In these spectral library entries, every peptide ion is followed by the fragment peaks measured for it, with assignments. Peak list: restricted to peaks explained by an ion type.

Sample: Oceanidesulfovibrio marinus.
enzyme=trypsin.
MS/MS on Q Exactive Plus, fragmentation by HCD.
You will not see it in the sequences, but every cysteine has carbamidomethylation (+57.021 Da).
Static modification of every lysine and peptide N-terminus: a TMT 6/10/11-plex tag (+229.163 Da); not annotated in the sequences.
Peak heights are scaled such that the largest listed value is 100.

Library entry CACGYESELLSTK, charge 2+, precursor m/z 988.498
230.170 [100] "cleaved tag"; 362.205 [15] "a1"; 376.275 [63] "y1"; 390.200 [59] "b1"; 433.242 [10] "a2"; 461.237 [31] "b2"; 477.322 [38] "y2"; 564.354 [76] "y3"; 593.271 [6] "a3"; 621.267 [29] "b3";
677.438 [32] "y4"; 678.289 [18] "b4"; 790.523 [26] "y5"; 813.356 [7] "a5"; 841.352 [21] "b5"; 919.564 [8] "y6"; 970.394 [29] "b6"; 979.492 [48] "parent-H2O^2"; 1006.596 [32] "y7"; 1057.424 [10] "b7";
1135.637 [14] "y8"; 1186.467 [29] "b8"; 1298.703 [9] "y9"; 1299.552 [25] "b9"; 1355.724 [20] "y10"; 1412.637 [28] "b10"; 1499.680 [12] "b11"; 1515.753 [14] "y11"; 1586.787 [14] "y12"
Match probability: 0.99

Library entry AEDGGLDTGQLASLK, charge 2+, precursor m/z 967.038
230.170 [41] "cleaved tag"; 273.212 [7] "a1"; 301.207 [18] "b1"; 376.275 [50] "y1"; 402.254 [3] "a2"; 430.249 [20] "b2"; 489.359 [17] "y2"; 545.276 [100] "b3"; 576.391 [30] "y3"; 602.298 [5] "b4";
647.428 [21] "y4"; 659.319 [6] "b5"; 744.408 [4] "a6"; 760.512 [11] "y5"; 772.402 [11] "b6"; 887.429 [46] "b7"; 945.596 [5] "y7"; 958.031 [25] "parent-H2O^2"; 958.528 [34] "parent-NH3^2"; 988.478 [5] "b8";
1045.500 [4] "b9"; 1046.639 [38] "y8"; 1161.668 [8] "y9"; 1173.556 [10] "b10"; 1286.637 [8] "b11"; 1331.769 [2] "y11"; 1357.677 [9] "b12"; 1388.792 [32] "y12"; 1444.710 [4] "b13"; 1503.819 [5] "y13";
1539.782 [2] "b14-H2O"; 1557.793 [5] "b14"; 1632.866 [3] "y14"
Match probability: 0.99

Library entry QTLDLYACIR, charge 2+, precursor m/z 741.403
133.043 [12] "immonium C(cam)"; 136.076 [34] "immonium Y"; 158.092 [9] "y1-NH3"; 175.119 [59] "y1"; 230.170 [100] "cleaved tag"; 271.176 [8] "y2-NH3"; 330.233 [13] "a1"; 358.228 [32] "b1"; 431.207 [10] "y3-NH3"; 459.275 [12] "b2";
687.386 [51] "b4"; 732.394 [12] "parent-H2O^2"; 732.894 [20] "parent-NH3^2"; 795.417 [44] "y6"; 800.471 [19] "b5"; 910.444 [8] "y7"; 963.534 [11] "b6"; 1034.571 [13] "b7"; 1124.576 [18] "y9"; 1307.683 [8] "b9";
1308.687 [10] "b9 13C"
Match probability: 0.99

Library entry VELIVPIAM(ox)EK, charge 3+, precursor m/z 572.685
183.149 [61] "PI-CO internal"; 197.128 [4] "VP internal"; 211.144 [27] "PI internal"; 219.079 [5] "AM(ox) internal"; 230.170 [24] "cleaved tag"; 282.180 [18] "PIA internal"; 294.681 [7] "y3-CH4SO^2"; 326.680 [9] "y3^2"; 329.238 [7] "b1"; 330.199 [12] "y4-CH4SO^2";
362.198 [9] "y4^2"; 376.275 [44] "y1"; 429.217 [5] "PIAM(ox) internal"; 435.266 [13] "y6-CH4SO^2"; 458.281 [27] "b2"; 467.267 [41] "y6^2"; 487.311 [5] "y2-H2O"; 505.317 [39] "y2"; 543.370 [6] "a3"; 588.354 [19] "y3-CH4SO";
652.353 [21] "y3"; 656.456 [6] "a4"; 659.392 [36] "y4-CH4SO"; 684.448 [100] "b4"; 723.390 [36] "y4"; 772.477 [6] "y5-CH4SO"; 783.517 [83] "b5"; 836.474 [4] "y5"; 869.526 [18] "y6-CH4SO"; 933.528 [13] "y6"
Match probability: 0.99